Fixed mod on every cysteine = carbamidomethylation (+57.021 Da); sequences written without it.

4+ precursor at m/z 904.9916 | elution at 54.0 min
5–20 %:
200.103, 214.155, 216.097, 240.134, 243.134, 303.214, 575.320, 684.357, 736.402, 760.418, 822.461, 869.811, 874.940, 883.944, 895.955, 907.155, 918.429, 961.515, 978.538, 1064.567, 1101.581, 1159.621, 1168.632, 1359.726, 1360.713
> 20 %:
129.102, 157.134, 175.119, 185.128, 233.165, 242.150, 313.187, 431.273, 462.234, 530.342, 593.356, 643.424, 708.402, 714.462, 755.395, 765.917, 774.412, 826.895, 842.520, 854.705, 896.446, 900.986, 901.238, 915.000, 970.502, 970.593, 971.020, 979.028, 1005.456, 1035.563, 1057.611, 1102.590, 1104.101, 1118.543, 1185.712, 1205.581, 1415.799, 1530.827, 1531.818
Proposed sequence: LAQLEEAKQASIQHIQNAIDTEKSQQALVQKR (confidence 0.99)
Mods: none
Theoretical neutral mass: 3615.9333 Da
Mass error: +1.1 ppm
Bonds covered: 23 of 31
Protein: ATP synthase peripheral stalk subunit b, mitochondrial (ATP5PB, P24539)
Protein positions: 132-163
Precursor neutral mass: 3615.937 Da
Ions assigned: 157.134 = a2 | 175.119 = y1 | 185.128 = b2 | 200.103 = internal AQ | 214.155 = internal QL-CO | 216.097 = internal SQ | 242.150 = internal QL | 243.134 = internal LE | 303.214 = y2 | 313.187 = b3 | 431.273 = y3 | 530.342 = y4 | 593.356 = y10^2 | 643.424 = y5 | 684.357 = b6 | 708.402 = y12^2 | 714.462 = y6 | 736.402 = y19^3 | 755.395 = b7 | 765.917 = y13^2 | 774.412 = b14^2 | 822.461 = y14^2 | 842.520 = y7 | 915.000 = y16^2 | 978.538 = y26^3 | 979.028 = y17^2 | 1035.563 = y18^2 | 1057.611 = y9 | 1064.567 = y28^3 | 1101.581 = b20^2 | 1104.101 = y19^2 | 1159.621 = y20-NH3^2 | 1168.632 = y31^3 | 1185.712 = y10 | 1415.799 = y12 | 1530.827 = y13 | 1531.818 = y27^2

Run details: The sample under study is from Homo sapiens. Recorded for this sample: clinical group: histologically normal; time: fetal; material: ovary; extract: basic reversed-phase peptide fractionation; method: basic reversed-phase fractionation, LTQ Orbitrap Elite; fraction: 13. The digestion used trypsin. Fragmentation = HCD.